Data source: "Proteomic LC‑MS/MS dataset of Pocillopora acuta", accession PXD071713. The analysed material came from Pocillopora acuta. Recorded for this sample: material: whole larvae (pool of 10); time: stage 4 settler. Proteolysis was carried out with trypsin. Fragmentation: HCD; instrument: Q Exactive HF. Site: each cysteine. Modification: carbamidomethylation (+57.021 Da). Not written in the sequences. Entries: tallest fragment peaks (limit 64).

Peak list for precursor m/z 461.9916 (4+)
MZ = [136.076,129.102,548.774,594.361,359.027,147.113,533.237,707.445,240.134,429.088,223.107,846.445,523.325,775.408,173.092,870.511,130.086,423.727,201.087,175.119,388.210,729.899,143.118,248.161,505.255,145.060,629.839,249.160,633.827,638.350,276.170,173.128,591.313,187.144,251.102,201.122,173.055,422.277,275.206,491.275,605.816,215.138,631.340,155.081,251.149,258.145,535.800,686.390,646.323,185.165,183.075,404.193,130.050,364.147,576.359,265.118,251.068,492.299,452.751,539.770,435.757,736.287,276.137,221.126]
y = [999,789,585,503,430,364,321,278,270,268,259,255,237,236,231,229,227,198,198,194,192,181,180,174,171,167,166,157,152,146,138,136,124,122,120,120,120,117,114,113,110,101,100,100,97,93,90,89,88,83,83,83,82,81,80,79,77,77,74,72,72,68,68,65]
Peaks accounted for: y1+ +K = 147.113; y2+ +K = 275.206; y3+ +F = 422.277; y4+ +T = 523.325; y5+ +A = 594.361; y6+ +L = 707.445; y7+ +Y = 870.511; y7++ = 435.757; y9++ +AE = 535.800; b2+ +M[Oxidation]K = 276.137; b3+ +Q = 404.193; b4+ +E = 533.237; b5+ +L = 646.323; y1-H2O+ = 129.102; y1-NH3+ = 130.086; y5-H2O+ = 576.359; y8-H2O++ = 491.275; y10-H2O++ = 591.313; internal AEY = 364.147; imm. Y = 136.076
Possible identities:
#1 M[Oxidation]KQELEAEYLATFKK | 99%
Mods: oxidation on M1
Chemical formula: C83H133N19O26S
Mass error: -0.9 ppm
Share of listed intensity explained: 41%
Bonds covered: 12 of 14
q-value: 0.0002